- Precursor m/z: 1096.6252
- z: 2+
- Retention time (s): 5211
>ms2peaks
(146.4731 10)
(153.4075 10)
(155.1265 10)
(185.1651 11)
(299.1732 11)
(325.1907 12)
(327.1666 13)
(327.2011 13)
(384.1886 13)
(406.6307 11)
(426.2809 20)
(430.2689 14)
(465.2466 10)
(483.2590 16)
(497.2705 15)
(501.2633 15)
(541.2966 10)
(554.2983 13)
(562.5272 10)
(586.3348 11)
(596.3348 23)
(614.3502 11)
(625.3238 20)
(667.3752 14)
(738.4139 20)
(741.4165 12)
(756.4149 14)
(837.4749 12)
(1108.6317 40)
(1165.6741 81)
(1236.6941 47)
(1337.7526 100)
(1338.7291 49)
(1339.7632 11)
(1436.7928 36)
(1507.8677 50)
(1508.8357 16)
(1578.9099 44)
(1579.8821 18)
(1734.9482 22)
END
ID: LSGTVGVAAVTAGPGLTNTVTAVK(+8) (fairly confident)
Share of listed intensity explained: 66%
Bond coverage: 9 of 23
From protein: 2-hydroxyacyl-CoA lyase 2 (ILVBL, A1L0T0)
Position in protein: 111-134
Taxon: Homo sapiens
Residues the ladder does not order: L1-V7, P14-V20, T21-V23
Assigned peaks: 155.13 y1; 426.28 y4; 1108.63 y11; 1165.67 y12; 1236.69 y13; 1337.75 y14; 1436.79 y15; 1507.87 y16; 1578.91 y17; 614.35 b7; 756.41 b9; 497.27 b6-H2O; 596.33 b7-H2O; 667.38 b8-H2O; 738.41 b9-H2O; 837.47 b10-H2O; 299.17 internal GVAA; 327.17 internal TAGP; 327.20 internal VGVA; 483.26 internal PGLTN

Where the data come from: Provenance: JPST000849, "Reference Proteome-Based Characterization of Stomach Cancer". The material is from Homo sapiens. Sample conditions: strain: SNU-1; material: cells; health: stomach cancer; fraction: fraction 7. Enzyme used for proteolysis: trypsin. Fragment spectra were generated by HCD and measured on Q Exactive.